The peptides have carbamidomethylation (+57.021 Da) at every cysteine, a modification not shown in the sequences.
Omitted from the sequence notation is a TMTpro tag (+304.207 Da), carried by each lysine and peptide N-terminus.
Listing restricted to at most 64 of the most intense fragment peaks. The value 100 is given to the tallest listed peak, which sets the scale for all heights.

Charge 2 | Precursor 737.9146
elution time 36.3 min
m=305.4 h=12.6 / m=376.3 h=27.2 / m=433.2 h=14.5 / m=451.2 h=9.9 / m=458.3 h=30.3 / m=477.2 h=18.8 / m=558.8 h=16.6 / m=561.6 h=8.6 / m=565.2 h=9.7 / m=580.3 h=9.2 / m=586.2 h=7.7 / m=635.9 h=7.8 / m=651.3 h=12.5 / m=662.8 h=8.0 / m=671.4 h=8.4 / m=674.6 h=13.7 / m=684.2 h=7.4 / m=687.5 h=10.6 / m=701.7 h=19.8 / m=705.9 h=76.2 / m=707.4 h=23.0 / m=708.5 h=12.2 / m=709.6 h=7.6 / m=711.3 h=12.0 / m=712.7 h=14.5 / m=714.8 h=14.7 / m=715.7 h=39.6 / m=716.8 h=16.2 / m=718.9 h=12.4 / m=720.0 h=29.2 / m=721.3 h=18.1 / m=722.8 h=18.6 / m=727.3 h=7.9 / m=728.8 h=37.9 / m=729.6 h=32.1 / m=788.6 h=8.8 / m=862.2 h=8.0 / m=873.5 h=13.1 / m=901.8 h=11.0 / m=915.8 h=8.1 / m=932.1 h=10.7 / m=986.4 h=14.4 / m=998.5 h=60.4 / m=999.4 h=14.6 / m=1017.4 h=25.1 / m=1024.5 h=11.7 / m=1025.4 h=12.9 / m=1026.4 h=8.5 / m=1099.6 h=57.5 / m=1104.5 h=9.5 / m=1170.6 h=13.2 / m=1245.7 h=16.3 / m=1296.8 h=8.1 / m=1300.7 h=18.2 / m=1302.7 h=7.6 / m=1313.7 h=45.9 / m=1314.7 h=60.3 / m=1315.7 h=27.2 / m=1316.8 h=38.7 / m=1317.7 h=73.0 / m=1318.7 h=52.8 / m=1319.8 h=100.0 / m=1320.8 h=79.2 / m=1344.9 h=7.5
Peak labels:
y4	458.3
y8++	451.2
y9	998.5
y10	1099.6
b1	376.3
b2	477.2
b4	687.5
b7	1017.4
b8	1104.5
b10	1300.7
precursor-H2O++	728.8
y9 isotope	999.4
Possible sequences:
* ATPLNSESPVR [0.99]
Mods: only the fixed ones; Chemical formula: C57[13C]7H108N16[15N]2O21; Calculated mass: 1473.8112 Da; Backbone bonds with an ion: 7 of 10; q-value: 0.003; From protein: C2 domain-containing protein 2 (C2cd2, E9Q3C1); Location: 429-439

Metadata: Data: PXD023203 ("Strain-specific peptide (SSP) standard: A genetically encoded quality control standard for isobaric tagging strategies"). Source organism: Mus musculus. A TMTpro 16-plex reference sample built from liver proteomes of eight genetically divergent mouse strains serves as a standard to measure reporter-ion interference, using peptides carrying strain-specific missense variants. The same mixed standard was injected in triplicate with three acquisition methods (high-resolution MS2, SPS-MS3, real-time-search MS3), each with and without FAIMS ion mobility. Recorded for this sample: material: liver; mixed channels: liver from 8 mouse strains (129S1/SvImJ, A/J, C57BL/6J, CAST/EiJ, NOD/ShiLtJ, NZO/HlLtJ, PWK/PhJ, WSB/EiJ). Digestion: trypsin. MS2 spectra: CID, acquired on Orbitrap Eclipse. Low-resolution MS/MS; allow 0.5 m/z on fragment masses.